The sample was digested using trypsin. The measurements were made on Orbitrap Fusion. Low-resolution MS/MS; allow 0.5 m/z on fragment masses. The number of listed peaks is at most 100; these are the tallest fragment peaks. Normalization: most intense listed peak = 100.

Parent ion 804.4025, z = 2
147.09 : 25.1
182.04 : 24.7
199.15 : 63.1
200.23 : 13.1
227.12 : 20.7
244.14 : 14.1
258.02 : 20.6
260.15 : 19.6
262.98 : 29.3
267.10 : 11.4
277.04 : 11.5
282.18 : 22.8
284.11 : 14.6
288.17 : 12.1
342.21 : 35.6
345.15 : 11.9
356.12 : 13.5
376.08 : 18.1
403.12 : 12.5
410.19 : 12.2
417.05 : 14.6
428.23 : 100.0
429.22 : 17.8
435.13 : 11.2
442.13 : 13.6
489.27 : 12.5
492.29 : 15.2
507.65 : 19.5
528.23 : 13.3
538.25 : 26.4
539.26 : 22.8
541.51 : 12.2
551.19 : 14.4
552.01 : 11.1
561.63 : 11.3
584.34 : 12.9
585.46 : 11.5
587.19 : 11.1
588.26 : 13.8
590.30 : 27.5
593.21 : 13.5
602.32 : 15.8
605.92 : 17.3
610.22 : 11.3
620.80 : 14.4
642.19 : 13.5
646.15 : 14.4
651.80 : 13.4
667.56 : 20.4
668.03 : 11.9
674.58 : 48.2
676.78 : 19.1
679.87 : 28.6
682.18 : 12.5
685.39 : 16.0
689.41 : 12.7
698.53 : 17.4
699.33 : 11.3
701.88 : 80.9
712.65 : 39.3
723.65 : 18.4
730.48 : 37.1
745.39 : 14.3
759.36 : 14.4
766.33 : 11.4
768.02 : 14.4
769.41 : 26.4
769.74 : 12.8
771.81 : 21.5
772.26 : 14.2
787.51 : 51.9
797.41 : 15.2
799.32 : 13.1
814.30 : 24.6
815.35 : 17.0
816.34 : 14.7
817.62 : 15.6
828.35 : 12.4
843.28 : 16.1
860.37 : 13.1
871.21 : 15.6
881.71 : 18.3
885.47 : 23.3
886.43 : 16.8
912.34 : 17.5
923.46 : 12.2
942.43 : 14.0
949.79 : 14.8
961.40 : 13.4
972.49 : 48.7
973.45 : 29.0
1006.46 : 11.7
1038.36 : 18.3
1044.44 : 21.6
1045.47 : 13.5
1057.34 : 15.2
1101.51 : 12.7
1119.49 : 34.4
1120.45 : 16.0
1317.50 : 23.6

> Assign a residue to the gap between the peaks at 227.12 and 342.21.
The two peaks differ by 115.09; this matches aspartate (D), residue mass 115.03.

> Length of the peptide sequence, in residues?
It has 14 residues.

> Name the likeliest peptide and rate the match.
{"ILDM[Oxidation]FSAEEQPAIK": 0.99}

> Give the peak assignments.
147.09 is y1+, 199.15 is a2+, 227.12 is b2+, 260.15 is y2+, 342.21 is b3+, 428.23 is y4+, 429.22 is y4+ iso1, 489.27 is b4+, 685.39 is y6+, 797.41 is y7-NH3+, 814.30 is y7+, 885.47 is y8+, 886.43 is y8+ iso1, 923.46 is b8+, 972.49 is y9+, 973.45 is y9+ iso1, 1101.51 is y10-H2O+, 1119.49 is y10+, 1120.45 is y10+ iso1